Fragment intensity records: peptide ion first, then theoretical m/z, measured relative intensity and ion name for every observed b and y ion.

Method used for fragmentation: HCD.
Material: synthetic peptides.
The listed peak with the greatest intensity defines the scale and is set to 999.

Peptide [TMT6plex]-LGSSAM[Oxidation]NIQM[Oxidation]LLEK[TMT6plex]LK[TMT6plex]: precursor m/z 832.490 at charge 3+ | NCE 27
343.254 595 b1
376.276 999 y1
400.276 157 b2
423.812 584 y3++
487.308 225 b3
488.334 236 y4++
489.360 550 y2
544.876 337 y5++
574.340 247 b4
601.418 281 y6++
645.377 427 b5
674.936 112 y7++
738.965 168 y8++
792.412 314 b6
846.618 427 y3
852.528 101 y10++
906.455 460 b7
926.046 67 y11++
961.565 34 y12++
975.660 662 y4
1004.055 135 b14++
1005.081 101 y13++
1019.539 281 b8
1048.597 56 y14++
1060.597 168 b15++
1077.107 157 y15++
1088.744 528 y5
1147.598 146 b9
1201.828 303 y6
1294.633 45 b10
1348.864 90 y7
1476.922 67 y8
1649.844 34 b13

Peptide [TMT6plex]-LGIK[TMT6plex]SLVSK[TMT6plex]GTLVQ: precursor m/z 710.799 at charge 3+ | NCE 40
147.076 680 y1
246.145 234 y2
343.254 723 b1
400.276 595 b2
435.812 425 b4++
479.328 659 b5++
513.360 425 b3
535.871 999 b6++
585.405 765 b7++
628.921 276 b8++
809.519 404 y11++
836.060 149 b10++
866.061 298 y12++
870.618 149 b4
874.556 234 y6
886.584 361 b11++
894.572 255 y13++
943.126 170 b12++
957.650 170 b5
961.588 383 y7
1060.656 191 y8
1070.734 191 b6
1169.802 191 b7
1173.740 106 y9
1260.772 85 y10

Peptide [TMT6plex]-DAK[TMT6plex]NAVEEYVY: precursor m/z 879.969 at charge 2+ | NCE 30
182.081 20 y1
281.150 40 y2
345.197 90 b1
416.234 10 b2
479.790 130 b5++
529.324 200 b6++
593.845 330 b7++
658.367 999 b8++
739.898 859 b9++
773.492 10 b3
789.432 420 b10++
887.535 10 b4
958.572 20 b5
1057.641 20 b6
1186.683 20 b7
1315.726 20 b8
1414.742 10 y10